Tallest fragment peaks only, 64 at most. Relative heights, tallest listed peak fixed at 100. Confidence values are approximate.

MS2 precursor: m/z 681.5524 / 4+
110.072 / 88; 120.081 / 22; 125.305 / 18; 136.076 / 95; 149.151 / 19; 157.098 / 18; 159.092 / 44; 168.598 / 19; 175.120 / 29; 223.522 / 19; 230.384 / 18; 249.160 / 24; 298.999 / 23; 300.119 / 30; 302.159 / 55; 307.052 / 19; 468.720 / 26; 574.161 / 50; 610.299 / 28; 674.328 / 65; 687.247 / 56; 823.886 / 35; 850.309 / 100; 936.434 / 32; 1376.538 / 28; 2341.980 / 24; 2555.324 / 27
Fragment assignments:
y1 +R	175.120
y4 +C[Methylthio]TC[Methylthio]	574.161
y5 +I	687.247
y6 +Y	850.309
y12	1376.538
b8	936.434
b8²⁺	468.720
b11²⁺ +PSV	610.299
b12²⁺ +Q	674.328
b15²⁺ +PSD	823.886
int(GV)	157.098
int(PSD)	300.119
immonium H	110.072
immonium F	120.081
immonium Y	136.076
Candidates, best first:
- HQGSELHFPSVQPSDAGVYIC[Methylthio]TC[Methylthio]R - 90%
Chemical formula: C115H175N33O36S4
Monoisotopic mass: 2722.1760 Da
Intensity explained: 69%
Bonds covered: 8 of 23
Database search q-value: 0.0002
Protein match: Basement membrane-specific heparan sulfate proteoglycan core protein (Hspg2, Q05793)
Location: 1725-1748
Order not fixed by the main ion series: H1-F8, P9-V11, P13-D15, A16-V18, C21-C23

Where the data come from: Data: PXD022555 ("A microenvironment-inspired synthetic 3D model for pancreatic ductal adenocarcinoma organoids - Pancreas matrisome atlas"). The sample derives from Mus musculus. Sample details: strain: C57BL/6; material: pancreas; health: normal; extract: extracellular matrix proteins. The digesting enzyme was trypsin. The data come from Q Exactive HF-X.